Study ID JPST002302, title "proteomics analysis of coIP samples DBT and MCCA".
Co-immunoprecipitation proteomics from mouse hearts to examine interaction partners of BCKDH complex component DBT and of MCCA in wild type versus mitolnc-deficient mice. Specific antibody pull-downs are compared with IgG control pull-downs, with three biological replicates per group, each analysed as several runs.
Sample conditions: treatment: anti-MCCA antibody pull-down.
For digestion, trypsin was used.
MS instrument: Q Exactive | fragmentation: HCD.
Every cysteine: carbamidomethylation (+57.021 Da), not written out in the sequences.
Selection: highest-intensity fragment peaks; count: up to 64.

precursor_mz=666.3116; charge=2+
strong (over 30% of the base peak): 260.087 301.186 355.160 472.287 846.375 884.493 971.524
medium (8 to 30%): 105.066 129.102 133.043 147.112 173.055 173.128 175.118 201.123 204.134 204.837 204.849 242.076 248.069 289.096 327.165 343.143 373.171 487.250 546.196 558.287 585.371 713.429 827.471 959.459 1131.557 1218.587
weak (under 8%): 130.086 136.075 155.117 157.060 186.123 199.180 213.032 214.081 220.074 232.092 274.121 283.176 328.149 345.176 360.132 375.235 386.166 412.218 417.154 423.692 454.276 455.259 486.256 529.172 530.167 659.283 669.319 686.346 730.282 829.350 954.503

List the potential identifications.
  DGSLICQAGEPGK	fairly confident

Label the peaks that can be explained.
y3 = 301.186, b3 = 260.087, y8 = 846.375, b4-H2O = 355.160, b3-H2O = 242.076, imm C(cam) = 133.043, y9 = 959.459, y6 = 558.287, b4 = 373.171, y5 = 487.250, y2 = 204.134, y1 = 147.112, internal CQ = 289.096, y1-H2O = 129.102, b2 = 173.055, a3 = 232.092, a4 = 345.176, internal CQA = 360.132, y7 = 686.346, y7-NH3 = 669.319, y3-H2O = 283.176, y4-H2O = 412.218, y8-NH3 = 829.350, y1-NH3 = 130.086, b5 = 486.256, internal IC = 274.121, internal CQAG = 417.154, y2-H2O = 186.123, internal QAGE = 386.166, y8^2 = 423.692
Another precursor seems to contribute: ISCSGNQLPTVR (2+), giving y1 = 175.118, b2 = 201.123, y3 = 375.235, y4 = 472.287, y5 = 585.371, y6 = 713.429, y7 = 827.471, y8 = 884.493, y9 = 971.524, y10 = 1131.557, y11 = 1218.587